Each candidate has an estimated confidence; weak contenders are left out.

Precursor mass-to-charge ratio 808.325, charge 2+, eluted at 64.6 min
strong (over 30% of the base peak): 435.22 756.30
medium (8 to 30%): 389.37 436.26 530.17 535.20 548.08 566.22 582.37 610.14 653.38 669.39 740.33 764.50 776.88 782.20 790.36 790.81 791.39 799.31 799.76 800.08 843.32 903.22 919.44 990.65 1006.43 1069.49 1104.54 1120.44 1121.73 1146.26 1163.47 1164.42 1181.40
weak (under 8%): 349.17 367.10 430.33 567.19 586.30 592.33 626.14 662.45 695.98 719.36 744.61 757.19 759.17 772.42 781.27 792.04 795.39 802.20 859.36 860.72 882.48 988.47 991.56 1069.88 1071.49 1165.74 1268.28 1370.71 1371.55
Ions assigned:
y(3) +PYR: 435.22
y(5) +SM(ox): 669.39
y(6) +S: 756.30
y(7) +Y: 919.44
y(8) +S: 1006.43
y(9) +N: 1120.44
y(11) +SY: 1370.71
b(5): 610.14
b(10): 1181.40
y(8)-H2O: 988.47
b(5)-H2O: 592.33
b(7)-NH3: 843.32
b(10)-H2O: 1163.47
b(10)-NH3: 1164.42
y(4) or a(5): 582.37
p-H2O^2: 799.31
y(3) M+1: 436.26
y(6) M+1: 757.19
y(11) M+1: 1371.55
Candidate: MNSYNSYSSM(ox)PYR [very likely]; else M(ox)NSYNSYSSMPYR [long shot]
PTMs: oxidation on M10 | Calculated mass: 1614.6443 Da | Matched intensity: 46% | From protein: Uncharacterized protein (AB1Y20_014688, A0AB34IBK7) | Position in protein: 352-364 | Observed mass: 1614.635 Da | Residues the ladder does not order: M1-N2, S3-Y4, S9-M10, P11-R13

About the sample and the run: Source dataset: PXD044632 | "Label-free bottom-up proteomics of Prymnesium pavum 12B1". The origin of the sample is Prymnesium parvum. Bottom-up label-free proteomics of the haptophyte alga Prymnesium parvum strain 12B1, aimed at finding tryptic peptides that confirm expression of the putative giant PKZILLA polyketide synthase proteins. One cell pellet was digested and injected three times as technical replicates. Conditions of this sample: strain: 12B1; material: lyophilized cell pellet; extract: tryptic peptides (urea/SDS lysate). Protease for the digest: trypsin. The peptide ions were fragmented by CID; the mass spectrometer was Orbitrap Fusion. MS2 resolution: low (0.5 m/z tolerance).